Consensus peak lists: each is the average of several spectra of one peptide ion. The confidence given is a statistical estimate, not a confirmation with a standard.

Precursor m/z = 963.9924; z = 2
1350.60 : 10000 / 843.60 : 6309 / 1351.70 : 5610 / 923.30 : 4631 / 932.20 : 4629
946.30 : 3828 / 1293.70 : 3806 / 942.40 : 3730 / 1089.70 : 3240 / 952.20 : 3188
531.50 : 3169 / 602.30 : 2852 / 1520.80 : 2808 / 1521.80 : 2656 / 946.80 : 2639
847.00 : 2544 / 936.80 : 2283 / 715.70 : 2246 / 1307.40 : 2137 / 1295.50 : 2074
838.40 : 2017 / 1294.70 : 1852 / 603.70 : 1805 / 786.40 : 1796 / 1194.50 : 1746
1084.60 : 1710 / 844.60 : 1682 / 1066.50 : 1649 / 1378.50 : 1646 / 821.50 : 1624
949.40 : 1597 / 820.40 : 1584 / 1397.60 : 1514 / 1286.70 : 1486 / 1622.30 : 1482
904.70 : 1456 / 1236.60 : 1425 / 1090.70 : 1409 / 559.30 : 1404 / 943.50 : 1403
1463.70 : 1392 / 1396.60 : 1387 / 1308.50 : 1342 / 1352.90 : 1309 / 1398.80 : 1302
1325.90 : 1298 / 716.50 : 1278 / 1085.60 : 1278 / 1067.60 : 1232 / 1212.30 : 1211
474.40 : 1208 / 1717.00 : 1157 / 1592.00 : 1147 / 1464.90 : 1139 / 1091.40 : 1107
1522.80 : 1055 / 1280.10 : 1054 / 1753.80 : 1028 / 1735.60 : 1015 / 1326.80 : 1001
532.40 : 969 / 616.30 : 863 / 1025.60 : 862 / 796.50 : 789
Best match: SM[+15.9949]TAGLGGFM[+15.9949]VGALAGSVLR
P(correct): 99%
Modifications: oxidation on M2 and oxidation on M10
Protein: WW domain-containing protein C660.05 (SPBC660.05, O94425)
Residues: 72-91
Taxon: Schizosaccharomyces pombe
Residues the ladder does not order: S1-M2, A13-L14, S17-R20
Peak labels: {"y4": 474.40, "y5": 531.50, "y5 iso1": 532.40, "b6-H2O": 559.30, "y6": 602.30, "b7-H2O": 616.30, "y8": 786.40, "y17++": 796.50, "b9-H2O": 820.40, "b9": 838.40, "y9": 843.60, "y9 iso1": 844.60, "y18++": 847.00, "y10": 942.40, "y10 iso1": 943.50, "b11-H2O": 1066.50, "b11-H2O iso1": 1067.60, "b11": 1084.60, "b11 iso1": 1085.60, "y11": 1089.70, "y11 iso1": 1090.70, "b13-H2O": 1194.50, "y12": 1236.60, "y13": 1293.70, "y13 iso1": 1294.70, "y14": 1350.60, "y14 iso1": 1351.70, "b15": 1396.60, "b15 iso1": 1397.60, "y15": 1463.70, "y16": 1520.80, "y16 iso1": 1521.80, "y17": 1592.00}

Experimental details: Species sampled: Schizosaccharomyces pombe. For these spectra the fragmentation method was CID. Fragment tolerance: 0.5 m/z.